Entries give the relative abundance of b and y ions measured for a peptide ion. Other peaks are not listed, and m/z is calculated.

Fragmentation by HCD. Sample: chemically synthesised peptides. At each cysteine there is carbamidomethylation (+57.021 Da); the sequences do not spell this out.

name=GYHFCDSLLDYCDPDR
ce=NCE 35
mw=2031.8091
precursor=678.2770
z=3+
- 175.119|36.0 y1
- 331.632|3.4 y5^2
- 358.151|17.5 b3
- 387.199|100.0 y3
- 413.163|5.8 y6^2
- 434.158|3.6 b7^2
- 490.700|1.9 b8^2
- 502.226|17.0 y4
- 505.219|11.1 b4
- 662.256|29.8 y5
- 665.250|4.6 b5
- 780.277|7.1 b6
- 825.320|19.6 y6
- 867.309|19.1 b7
- 940.346|31.3 y7
- 980.393|13.3 b8
- 1053.431|7.5 y8
- 1208.504|4.1 b10
//

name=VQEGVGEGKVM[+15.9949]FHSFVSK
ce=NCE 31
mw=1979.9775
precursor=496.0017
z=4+
- 147.113|18.2 y1
- 228.134|29.3 b2
- 234.145|22.7 y2
- 352.690|2.6 y6^2
- 414.198|3.1 b4
- 428.225|4.3 y11^3
- 480.282|4.0 y4
- 490.247|31.9 y13^3
- 523.269|10.6 y14^3
- 542.277|21.7 y15^3
- 549.276|12.9 y9^2
- 567.314|15.6 y5
- 585.291|5.3 y16^3
- 641.834|34.9 y11^2
- 704.373|14.3 y6
- 706.356|10.4 y12^2
- 734.866|100.0 y13^2
- 784.401|5.3 y14^2
- 812.911|14.2 y15^2
- 851.441|3.9 y7
- 998.476|9.2 y8
- 1097.545|9.3 y9
//

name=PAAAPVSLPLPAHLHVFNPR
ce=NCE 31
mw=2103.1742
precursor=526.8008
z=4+
- 169.097|2.1 b2
- 240.134|4.2 b3
- 272.172|2.1 y2
- 311.171|17.2 b4
- 385.209|0.9 y6^2
- 386.215|1.6 y3
- 396.553|4.0 y10^3
- 408.224|6.0 b5
- 434.247|0.4 y11^3
- 441.751|0.5 y7^2
- 466.598|9.4 y12^3
- 504.293|1.0 y13^3
- 507.293|6.3 b6
- 510.280|6.4 y8^2
- 533.283|3.6 y4
- 545.799|2.2 y9^2
- 566.326|1.7 y15^3
- 594.325|100.0 b7
- 594.325|100.0 y10^2
- 598.677|0.3 y16^3
- 632.352|3.6 y5
- 650.867|6.6 y11^2
- 699.394|50.9 y12^2
- 707.409|4.1 b8
- 755.936|1.5 y13^2
- 769.410|7.8 y6
- 799.452|2.7 y14^2
- 882.494|3.8 y7
- 1019.553|1.5 y8
- 1090.590|0.7 y9
- 1187.643|2.6 y10
//